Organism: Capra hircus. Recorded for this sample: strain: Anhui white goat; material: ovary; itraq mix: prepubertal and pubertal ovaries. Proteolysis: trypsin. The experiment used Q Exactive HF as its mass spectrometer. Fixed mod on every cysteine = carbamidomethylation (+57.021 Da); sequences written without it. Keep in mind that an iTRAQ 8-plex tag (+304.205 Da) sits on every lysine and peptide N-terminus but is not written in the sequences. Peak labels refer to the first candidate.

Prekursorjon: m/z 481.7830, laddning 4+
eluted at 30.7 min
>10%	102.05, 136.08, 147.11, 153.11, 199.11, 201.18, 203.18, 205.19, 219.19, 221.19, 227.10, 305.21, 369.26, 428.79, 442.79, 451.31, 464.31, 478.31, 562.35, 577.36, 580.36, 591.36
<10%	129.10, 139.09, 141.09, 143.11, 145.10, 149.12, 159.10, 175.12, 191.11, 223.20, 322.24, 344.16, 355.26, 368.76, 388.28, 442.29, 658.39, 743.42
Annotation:
- 136.08: immonium Y
- 369.26: b1(2+)
- 442.79: b2(2+)
- 478.31: b3(2+)
- 451.31: y1
- 227.10: int(PE)
- 102.05: immonium E
- 591.36: b5(2+)
- 580.36: y2
- 199.11: int(PE-28)
- 305.21: whole tag
- 562.35: y2-18
- 743.42: y3
Best candidate: KFAPEYEK
Reliability: 0.90
Mods: only the fixed ones | Theoretical neutral mass: 1923.1234 Da | Error: -10.6 ppm | Neutral mass: 1923.103 Da | Residues the ladder does not order: P4-E5